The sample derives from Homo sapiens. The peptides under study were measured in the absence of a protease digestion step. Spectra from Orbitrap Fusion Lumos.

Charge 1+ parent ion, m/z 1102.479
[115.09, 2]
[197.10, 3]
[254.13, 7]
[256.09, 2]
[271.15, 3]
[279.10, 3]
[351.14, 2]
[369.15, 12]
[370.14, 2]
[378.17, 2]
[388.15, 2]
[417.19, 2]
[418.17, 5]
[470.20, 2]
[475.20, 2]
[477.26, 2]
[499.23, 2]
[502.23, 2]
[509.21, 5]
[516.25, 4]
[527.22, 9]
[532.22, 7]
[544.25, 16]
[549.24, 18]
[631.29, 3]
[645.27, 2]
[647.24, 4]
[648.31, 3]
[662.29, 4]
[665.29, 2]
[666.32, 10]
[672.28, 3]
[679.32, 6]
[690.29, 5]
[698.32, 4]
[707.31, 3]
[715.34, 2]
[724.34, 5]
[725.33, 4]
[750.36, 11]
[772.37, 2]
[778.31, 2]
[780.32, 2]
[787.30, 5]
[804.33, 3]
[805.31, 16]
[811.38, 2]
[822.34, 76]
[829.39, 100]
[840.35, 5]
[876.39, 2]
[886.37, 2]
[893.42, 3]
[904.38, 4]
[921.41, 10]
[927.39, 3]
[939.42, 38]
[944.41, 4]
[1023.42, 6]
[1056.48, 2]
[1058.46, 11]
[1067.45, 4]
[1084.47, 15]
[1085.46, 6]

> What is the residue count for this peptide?
Residue count: 10.

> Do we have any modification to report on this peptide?
No modifications to list.

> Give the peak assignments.
715.34 y5, 772.37 y6 +G, 829.39 y7 +G, 944.41 y8 +D, 388.15 b5, 544.25 b6 +R, 707.31 b7 +Y, 822.34 b8 +D, 921.41 b9 +V, 378.17 y3-H2O, 698.32 y5-NH3, 811.38 y7-H2O, 927.39 y8-NH3, 370.14 b5-H2O, 527.22 b6-NH3, 690.29 b7-NH3, 804.33 b8-H2O, 805.31 b8-NH3, 904.38 b9-NH3, 516.25 a6, 679.32 a7, 893.42 a9, 1084.47 prec-H2O, 1085.46 prec-NH3, 271.15 GGR internal, 279.10 YD internal

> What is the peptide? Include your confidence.
GTDGGRYDVY - very high